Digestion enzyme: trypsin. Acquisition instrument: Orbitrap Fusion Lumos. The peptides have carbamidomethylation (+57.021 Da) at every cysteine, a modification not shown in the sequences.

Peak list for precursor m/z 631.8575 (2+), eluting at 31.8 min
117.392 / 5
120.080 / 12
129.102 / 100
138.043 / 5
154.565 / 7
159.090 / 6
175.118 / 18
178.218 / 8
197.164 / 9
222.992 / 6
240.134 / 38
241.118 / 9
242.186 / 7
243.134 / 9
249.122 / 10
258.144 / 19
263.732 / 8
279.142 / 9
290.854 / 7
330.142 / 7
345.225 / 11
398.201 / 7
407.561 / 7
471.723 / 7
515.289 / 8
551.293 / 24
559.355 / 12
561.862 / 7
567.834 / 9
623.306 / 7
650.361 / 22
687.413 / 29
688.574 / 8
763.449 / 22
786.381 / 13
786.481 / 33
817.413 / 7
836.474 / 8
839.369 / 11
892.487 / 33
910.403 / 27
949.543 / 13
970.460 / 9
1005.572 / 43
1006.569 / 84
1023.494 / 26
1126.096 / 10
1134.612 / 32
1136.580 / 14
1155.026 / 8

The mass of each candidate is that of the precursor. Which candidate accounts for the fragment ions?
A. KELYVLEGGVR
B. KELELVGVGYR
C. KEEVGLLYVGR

Best fit: B

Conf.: secure
Peak annotations: y1 175.118, b2-H2O 240.134, b2-NH3 241.118, b2 258.144, y5 551.293, y6 650.361, y7 763.449, y8 892.487, y9 1005.572, y10 1134.612